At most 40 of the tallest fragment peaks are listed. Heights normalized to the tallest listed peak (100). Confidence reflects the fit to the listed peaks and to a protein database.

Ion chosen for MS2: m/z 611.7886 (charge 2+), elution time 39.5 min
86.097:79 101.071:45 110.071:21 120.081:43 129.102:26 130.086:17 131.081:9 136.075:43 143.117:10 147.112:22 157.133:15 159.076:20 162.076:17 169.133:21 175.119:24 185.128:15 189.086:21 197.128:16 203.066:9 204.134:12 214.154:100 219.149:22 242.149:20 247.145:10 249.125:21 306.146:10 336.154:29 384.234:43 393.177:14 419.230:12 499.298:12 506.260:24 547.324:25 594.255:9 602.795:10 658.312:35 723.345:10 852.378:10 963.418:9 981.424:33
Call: (cam)-AIEENNNFSK (35%); other (65%)
Neutral mass: 1221.563 Da
Ion assignments:
* 86.097 = immonium L/I
* 101.071 = a1
* 120.081 = immonium F
* 129.102 = y1-H2O
* 130.086 = y1-NH3
* 147.112 = y1
* 214.154 = a2
* 242.149 = b2
* 723.345 = y6
* 852.378 = y7
* 963.418 = y8-H2O
* 981.424 = y8

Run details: The sample was taken from Mus musculus. Sample details: genotype: wild type. The protein sample was treated with trypsin for digestion. Fragmentation by HCD; spectra measured on Q Exactive Plus.